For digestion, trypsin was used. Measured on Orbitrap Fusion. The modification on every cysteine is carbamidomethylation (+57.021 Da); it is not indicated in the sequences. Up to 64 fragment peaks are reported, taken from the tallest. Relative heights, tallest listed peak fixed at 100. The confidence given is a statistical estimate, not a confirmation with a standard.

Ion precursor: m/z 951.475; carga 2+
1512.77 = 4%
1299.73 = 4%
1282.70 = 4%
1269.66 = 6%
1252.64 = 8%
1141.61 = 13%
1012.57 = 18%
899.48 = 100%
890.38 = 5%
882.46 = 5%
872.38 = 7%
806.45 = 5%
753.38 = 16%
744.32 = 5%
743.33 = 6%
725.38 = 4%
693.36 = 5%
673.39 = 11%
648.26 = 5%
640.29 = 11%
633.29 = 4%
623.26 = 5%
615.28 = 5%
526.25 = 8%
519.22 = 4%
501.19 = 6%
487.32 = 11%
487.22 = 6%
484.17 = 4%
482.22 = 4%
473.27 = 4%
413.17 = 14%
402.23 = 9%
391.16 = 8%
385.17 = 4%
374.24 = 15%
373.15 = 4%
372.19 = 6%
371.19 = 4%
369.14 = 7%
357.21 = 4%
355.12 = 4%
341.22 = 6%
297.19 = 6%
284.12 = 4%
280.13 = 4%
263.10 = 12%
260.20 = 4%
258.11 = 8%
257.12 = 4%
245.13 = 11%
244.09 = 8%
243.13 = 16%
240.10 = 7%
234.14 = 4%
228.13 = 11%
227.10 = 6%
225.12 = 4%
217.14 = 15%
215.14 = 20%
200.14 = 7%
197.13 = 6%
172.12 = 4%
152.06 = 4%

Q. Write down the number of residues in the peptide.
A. It contains 16 residues.

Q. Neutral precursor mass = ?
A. Result 1900.935 Da; calc: (m/z − 1.00728) × 2.

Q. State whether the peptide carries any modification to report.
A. The answer is no.

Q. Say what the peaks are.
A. 200.14 is IN-CO internal; 215.14 is a2; 225.12 is b2-H2O; 227.10 is PE internal; 228.13 is IN internal; 240.10 is QE-H2O internal; 243.13 is b2; 244.09 is DQ internal; 257.12 is QQ internal; 258.11 is QE internal; 260.20 is y2; 263.10 is FD internal; 284.12 is PEG internal; 341.22 is INI internal; 357.21 is y3-NH3; 371.19 is QEI internal; 372.19 is b3-H2O; 374.24 is y3; 391.16 is FDQ internal; 413.17 is PEGE internal; 487.22 is b4-H2O; 487.32 is y4; 519.22 is FDQQ internal; 526.25 is PEGEI internal; 615.28 is b5-H2O; 633.29 is b5; 640.29 is PEGEIN internal; 673.39 is y6; 743.33 is b6-H2O; 744.32 is b6-NH3; 872.38 is b7-H2O; 882.46 is y8-NH3; 890.38 is b7; 899.48 is y8; 1012.57 is y9; 1141.61 is y10; 1252.64 is y11-NH3; 1269.66 is y11

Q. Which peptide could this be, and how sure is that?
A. ELFDQQEIPEGEINIK
Chance of being right: 99%
Also possible: -